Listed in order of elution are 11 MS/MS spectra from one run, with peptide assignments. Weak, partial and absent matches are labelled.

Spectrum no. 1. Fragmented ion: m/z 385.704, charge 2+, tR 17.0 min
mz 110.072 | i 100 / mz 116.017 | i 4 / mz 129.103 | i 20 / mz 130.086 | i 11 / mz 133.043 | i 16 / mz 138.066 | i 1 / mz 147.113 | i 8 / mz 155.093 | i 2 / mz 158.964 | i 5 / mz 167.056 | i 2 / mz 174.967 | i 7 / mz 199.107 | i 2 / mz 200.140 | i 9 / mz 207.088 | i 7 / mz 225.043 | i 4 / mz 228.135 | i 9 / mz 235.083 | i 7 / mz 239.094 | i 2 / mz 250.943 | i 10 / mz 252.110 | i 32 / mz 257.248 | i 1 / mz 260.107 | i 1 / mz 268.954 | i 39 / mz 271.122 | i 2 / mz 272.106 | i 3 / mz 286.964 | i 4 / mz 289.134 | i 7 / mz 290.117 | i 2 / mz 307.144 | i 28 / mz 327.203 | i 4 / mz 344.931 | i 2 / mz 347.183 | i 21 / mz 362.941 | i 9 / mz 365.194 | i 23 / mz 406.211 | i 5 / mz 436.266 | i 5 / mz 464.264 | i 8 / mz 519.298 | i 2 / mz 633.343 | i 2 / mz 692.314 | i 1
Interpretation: unidentified
Observed mass: 769.393 Da

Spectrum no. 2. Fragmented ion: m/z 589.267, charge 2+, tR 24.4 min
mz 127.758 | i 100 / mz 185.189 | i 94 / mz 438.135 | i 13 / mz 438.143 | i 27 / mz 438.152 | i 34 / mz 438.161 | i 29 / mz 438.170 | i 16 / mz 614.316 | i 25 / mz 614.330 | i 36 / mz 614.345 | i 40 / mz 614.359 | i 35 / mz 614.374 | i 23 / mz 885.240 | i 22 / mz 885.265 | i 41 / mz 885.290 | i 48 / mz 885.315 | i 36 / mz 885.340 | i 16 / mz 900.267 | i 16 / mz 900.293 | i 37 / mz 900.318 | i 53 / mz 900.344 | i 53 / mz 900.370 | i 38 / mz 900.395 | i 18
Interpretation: unknown
Observed mass: 1176.519 Da

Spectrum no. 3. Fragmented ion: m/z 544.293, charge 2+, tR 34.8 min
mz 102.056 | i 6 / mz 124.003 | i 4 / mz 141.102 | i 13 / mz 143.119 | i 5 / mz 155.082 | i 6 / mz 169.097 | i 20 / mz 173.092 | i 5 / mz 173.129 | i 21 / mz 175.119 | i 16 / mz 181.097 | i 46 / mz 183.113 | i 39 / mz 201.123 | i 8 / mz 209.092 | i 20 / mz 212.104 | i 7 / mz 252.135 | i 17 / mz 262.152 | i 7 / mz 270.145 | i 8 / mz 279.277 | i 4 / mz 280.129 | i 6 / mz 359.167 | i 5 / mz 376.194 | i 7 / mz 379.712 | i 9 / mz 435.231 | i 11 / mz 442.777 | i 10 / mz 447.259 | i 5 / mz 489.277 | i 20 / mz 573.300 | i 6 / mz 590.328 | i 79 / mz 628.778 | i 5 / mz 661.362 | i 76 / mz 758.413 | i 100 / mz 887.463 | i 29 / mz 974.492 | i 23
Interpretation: SLEQDLLNR
P(correct): 30%
Observed mass: 1086.571 Da
Identified fragments:
ion	m/z
immonium E	102.056
a2	173.129
y1	175.119
b2-H2O	183.113
b2	201.123
y6++	379.712
y7-H2O++	435.231
y6	758.413
y7	887.463

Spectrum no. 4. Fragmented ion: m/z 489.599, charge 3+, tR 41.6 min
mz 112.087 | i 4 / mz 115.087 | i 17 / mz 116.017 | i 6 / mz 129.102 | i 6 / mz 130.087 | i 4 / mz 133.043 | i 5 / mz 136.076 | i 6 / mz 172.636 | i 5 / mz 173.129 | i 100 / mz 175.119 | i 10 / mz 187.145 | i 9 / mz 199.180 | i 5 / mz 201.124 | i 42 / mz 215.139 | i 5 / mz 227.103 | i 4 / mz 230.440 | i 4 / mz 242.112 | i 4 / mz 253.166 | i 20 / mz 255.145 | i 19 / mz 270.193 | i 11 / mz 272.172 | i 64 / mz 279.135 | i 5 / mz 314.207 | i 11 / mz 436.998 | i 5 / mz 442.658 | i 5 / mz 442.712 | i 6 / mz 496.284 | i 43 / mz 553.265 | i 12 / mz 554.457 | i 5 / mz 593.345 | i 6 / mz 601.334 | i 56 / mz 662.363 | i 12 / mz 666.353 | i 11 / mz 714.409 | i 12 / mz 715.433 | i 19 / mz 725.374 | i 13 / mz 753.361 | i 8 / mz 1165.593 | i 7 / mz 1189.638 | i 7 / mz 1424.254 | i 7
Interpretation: SILSAKNGM(+15.99)NIFR
P(correct): 30%
Observed mass: 1465.775 Da
Identified fragments:
ion	m/z
immonium R-NH3	112.087
a2	173.129
y1	175.119
b2	201.124
b3	314.207
b7	714.409
y6	753.361

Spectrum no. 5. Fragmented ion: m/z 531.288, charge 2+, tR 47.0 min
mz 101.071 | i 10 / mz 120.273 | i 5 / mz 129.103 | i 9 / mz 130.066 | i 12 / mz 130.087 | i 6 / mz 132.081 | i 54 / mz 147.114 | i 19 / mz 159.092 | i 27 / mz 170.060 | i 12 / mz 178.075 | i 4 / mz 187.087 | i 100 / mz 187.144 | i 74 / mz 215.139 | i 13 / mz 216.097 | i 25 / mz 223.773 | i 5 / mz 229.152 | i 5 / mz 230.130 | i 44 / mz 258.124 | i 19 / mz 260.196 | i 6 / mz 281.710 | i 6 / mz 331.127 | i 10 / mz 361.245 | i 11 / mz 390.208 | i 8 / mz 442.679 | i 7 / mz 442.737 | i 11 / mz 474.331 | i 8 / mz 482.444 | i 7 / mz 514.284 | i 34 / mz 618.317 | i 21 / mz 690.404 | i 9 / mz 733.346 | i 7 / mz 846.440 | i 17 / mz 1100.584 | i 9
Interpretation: AWNTDITIK
P(correct): 95%
Monoisotopic mass: 1060.5553 Da | Observed mass: 1060.561 Da
Identified fragments:
ion	m/z
y1-H2O	129.103
y1-NH3	130.087
y1	147.114
immonium W	159.092
y4-NH3++	229.152
a2	230.130
b2	258.124
y2	260.196
int NTD	331.127
y3	361.245
y4	474.331
y6	690.404

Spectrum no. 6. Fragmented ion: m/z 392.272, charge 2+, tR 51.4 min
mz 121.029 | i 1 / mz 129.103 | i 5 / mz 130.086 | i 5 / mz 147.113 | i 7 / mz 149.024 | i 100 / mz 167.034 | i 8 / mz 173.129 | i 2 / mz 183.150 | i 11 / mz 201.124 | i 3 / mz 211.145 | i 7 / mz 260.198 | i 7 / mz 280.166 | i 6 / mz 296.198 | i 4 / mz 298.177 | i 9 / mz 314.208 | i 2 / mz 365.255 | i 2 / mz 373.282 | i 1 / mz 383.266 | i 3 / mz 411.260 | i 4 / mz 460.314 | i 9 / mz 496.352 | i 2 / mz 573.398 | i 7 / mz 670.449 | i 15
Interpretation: LPVTLLK
P(correct): 90%
Monoisotopic mass: 782.5266 Da | Observed mass: 782.529 Da
Identified fragments:
ion	m/z
y1-H2O	129.103
y1-NH3	130.086
y1	147.113
a2	183.150
b2	211.145
y2	260.198
int PVT-H2O	280.166
int VTL-H2O	296.198
int PVT	298.177
int VTL	314.208
y3	373.282
parent-H2O++	383.266
b4	411.260
y5	573.398
y6	670.449

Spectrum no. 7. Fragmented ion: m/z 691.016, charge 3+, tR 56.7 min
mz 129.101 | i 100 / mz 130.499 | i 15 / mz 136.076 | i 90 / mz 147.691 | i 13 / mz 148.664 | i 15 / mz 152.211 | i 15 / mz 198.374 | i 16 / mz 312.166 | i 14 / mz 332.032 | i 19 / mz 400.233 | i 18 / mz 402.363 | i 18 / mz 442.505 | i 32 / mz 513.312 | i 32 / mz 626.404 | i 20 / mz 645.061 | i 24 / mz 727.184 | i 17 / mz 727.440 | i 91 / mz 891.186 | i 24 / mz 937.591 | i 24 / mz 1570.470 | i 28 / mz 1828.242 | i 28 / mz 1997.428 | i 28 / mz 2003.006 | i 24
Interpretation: not identified
Observed mass: 2070.026 Da

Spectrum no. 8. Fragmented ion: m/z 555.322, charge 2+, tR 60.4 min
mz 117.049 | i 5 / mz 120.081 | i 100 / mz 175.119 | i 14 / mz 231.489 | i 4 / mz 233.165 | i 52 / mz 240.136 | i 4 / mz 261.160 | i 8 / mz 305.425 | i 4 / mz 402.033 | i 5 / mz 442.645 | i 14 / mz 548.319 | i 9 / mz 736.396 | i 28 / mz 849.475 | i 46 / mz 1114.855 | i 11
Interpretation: FLLSTPYLR
P(correct): 85%
Monoisotopic mass: 1108.6281 Da | Observed mass: 1108.629 Da
Identified fragments:
ion	m/z
immonium F	120.081
y1	175.119
a2	233.165
b2	261.160
y4	548.319
y6	736.396
y7	849.475

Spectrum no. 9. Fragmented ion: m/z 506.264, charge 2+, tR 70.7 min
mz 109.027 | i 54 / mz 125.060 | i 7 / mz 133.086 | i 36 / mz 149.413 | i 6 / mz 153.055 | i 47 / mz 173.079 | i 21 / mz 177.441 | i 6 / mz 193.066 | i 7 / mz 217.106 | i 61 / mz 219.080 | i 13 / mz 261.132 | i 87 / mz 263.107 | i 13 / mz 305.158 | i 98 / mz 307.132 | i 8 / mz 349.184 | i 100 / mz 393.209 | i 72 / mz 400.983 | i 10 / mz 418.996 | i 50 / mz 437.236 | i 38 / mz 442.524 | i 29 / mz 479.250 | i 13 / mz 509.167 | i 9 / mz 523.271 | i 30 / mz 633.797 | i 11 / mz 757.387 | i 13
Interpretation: no reliable match
Observed mass: 1010.513 Da

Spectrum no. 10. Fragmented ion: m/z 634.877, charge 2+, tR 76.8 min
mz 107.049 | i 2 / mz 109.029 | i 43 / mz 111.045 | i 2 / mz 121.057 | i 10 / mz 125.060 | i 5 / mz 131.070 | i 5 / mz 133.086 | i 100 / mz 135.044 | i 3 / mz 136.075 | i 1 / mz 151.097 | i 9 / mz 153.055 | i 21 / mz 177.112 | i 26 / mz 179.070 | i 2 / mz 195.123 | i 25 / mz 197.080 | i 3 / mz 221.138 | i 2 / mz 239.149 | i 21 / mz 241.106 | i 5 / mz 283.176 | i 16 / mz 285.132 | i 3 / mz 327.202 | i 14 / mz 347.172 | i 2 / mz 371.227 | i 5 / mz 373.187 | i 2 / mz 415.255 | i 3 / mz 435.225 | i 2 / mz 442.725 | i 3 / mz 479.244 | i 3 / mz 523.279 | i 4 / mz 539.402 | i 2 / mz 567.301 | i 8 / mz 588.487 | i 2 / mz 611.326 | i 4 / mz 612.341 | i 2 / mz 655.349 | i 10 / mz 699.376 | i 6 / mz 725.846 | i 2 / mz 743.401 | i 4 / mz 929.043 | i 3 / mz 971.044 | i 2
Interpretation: unassigned
Observed mass: 1267.739 Da

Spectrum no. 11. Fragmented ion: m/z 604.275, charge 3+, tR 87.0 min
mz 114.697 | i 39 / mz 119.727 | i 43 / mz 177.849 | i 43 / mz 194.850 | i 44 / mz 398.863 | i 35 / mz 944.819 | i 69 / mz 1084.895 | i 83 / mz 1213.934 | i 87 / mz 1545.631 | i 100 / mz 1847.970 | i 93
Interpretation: none found
Observed mass: 1809.803 Da

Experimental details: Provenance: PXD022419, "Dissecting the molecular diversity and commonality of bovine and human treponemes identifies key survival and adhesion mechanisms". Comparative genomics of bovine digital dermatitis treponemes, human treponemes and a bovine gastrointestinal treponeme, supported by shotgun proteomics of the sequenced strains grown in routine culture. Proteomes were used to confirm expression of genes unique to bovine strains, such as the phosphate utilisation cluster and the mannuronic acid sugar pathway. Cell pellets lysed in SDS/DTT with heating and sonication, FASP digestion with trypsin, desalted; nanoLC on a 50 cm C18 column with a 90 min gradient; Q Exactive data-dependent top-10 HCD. Sample details: material: cell pellet. Protein cleavage by trypsin. Instrument: Q Exactive.